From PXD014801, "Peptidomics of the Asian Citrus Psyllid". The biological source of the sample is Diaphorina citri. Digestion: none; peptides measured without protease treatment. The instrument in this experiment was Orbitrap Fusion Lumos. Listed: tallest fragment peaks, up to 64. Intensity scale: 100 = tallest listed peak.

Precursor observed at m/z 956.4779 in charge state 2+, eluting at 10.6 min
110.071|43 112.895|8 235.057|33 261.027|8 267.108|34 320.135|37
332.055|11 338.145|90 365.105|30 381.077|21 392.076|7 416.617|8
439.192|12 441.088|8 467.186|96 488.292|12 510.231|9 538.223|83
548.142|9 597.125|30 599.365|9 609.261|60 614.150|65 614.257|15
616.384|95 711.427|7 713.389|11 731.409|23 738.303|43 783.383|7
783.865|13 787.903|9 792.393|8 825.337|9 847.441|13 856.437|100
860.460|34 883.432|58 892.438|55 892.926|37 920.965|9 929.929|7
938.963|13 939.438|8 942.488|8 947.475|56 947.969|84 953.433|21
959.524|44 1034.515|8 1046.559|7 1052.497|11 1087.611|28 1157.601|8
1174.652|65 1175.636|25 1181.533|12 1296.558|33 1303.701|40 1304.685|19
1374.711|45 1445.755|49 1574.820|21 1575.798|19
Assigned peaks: 616.384 y5, 731.409 y6, 860.460 y7, 959.524 y8, 1087.611 y9, 1174.652 y10, 1303.701 y11, 1374.711 y12, 1445.755 y13, 1574.820 y14, 787.903 y14^2+, 856.437 y15^2+, 920.965 y16^2+, 338.145 b3, 467.186 b4, 538.223 b5, 609.261 b6, 738.303 b7, 825.337 b8, 953.433 b9, 1052.497 b10, 1181.533 b11, 1296.558 b12, 783.865 b14^2+, 883.432 b16^2+, 599.365 y5-NH3, 942.488 y8-NH3, 847.441 y15-H2O^2+, 320.135 b3-H2O, 439.192 a4, 510.231 a5, 947.475 prec-H2O^2+, 947.969 prec-NH3^2+, 267.108 internal EH, 110.071 H immonium
First choice: AEHEAAESKVEDNRAKK
Estimated probability: 0.99
Runners-up: none found
Modifications: none
Elemental formula: C78H130N26O30
Precursor error: -1.8 ppm
Explained intensity: 74%
Cleavages seen: 14 of 16
Organism: Diaphorina citri
Order taken from the database: N13-R14, A15-K16